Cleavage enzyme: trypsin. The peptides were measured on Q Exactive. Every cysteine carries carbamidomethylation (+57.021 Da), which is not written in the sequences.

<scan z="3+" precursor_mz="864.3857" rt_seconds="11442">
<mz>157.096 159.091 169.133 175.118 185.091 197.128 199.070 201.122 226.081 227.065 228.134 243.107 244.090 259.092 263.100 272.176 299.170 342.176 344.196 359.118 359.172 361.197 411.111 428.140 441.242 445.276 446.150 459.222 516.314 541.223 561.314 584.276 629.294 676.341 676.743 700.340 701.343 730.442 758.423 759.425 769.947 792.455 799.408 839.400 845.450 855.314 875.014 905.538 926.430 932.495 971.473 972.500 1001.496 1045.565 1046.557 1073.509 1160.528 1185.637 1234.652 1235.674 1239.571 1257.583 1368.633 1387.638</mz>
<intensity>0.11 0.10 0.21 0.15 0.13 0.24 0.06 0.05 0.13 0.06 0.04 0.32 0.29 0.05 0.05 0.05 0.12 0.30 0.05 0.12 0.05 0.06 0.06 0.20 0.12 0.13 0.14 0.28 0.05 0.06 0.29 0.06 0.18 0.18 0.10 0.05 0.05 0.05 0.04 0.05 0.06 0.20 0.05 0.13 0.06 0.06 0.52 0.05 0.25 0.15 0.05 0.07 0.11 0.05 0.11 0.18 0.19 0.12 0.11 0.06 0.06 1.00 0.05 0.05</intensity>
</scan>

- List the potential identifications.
  DQDSLPVFDTSEPSFSYDSLWR
Certainty: 0.90

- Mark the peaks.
  int. PS-CO 157.096; Imm-W 159.091; int. PV-CO 169.133; y1 175.118; int. PS 185.091; int. PV 197.128; int. SL 201.122; b2-H2O 226.081; b2-NH3 227.065; b2 244.090; int. FD 263.100; int. PVF 344.196; b3 359.118; y2 361.197; b4-H2O 428.140; b4 446.150; int. PVFD 459.222; b5-H2O 541.223; y4 561.314; y10 2+ 629.294; y5 676.341; y6 839.400; y7 926.430; y8 1073.509; y9 1160.528; y10-H2O 1239.571; y10 1257.583; y11-H2O 1368.633
Likely co-fragmented peptide: NQVVCVVGGGNTAVEEALYLANIAK, charge 3, m/z 863.78; its peaks: b2 243.107; b3 342.176; b4 441.242; y4 445.276; y5 516.314; b6 700.340; y7 792.455; b7 799.408; y8 905.538